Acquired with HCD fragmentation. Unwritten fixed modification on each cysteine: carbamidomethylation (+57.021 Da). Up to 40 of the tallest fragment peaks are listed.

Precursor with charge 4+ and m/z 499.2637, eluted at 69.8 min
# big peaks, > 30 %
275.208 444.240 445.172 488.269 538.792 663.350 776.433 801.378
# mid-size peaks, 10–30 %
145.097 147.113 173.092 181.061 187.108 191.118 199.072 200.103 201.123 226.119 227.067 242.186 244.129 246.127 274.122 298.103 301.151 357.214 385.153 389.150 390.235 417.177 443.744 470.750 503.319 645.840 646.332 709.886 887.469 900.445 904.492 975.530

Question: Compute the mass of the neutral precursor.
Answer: 1993.026 Da, calculated as (m/z − 1.00728) × 4.

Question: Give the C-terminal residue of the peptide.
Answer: The residue is lysine (K).

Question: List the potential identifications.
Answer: EDAFLKN[Deamidated]VTAQICIDKK (prob. 0.99)

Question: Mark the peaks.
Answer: 145.097 (TA-CO internal), 147.113 (y1+), 173.092 (TA internal), 187.108 (y3-NH3++), 200.103 (AQ internal), 201.123 (VT internal), 227.067 (b2-H2O+), 242.186 (LK internal), 244.129 (KN[Deamidated] internal), 246.127 (IC-CO internal), 274.122 (IC internal), 275.208 (y2+), 298.103 (b3-H2O+), 301.151 (TAQ internal), 357.214 (LKN[Deamidated] internal), 389.150 (CID internal), 390.235 (y3+), 443.744 (y7-H2O++), 444.240 (y7-NH3++), 445.172 (b4-H2O+), 488.269 (y8++), 503.319 (y4+), 538.792 (y9++), 645.840 (y11++), 663.350 (y5+), 709.886 (y12++), 776.433 (y6+), 801.378 (b7-H2O+), 887.469 (y7-NH3+), 900.445 (b8-H2O+), 904.492 (y7+), 975.530 (y8+)

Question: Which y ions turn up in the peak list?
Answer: y1, y2, y3, y4, y5, y6, y7, y8, y9, y11 and y12.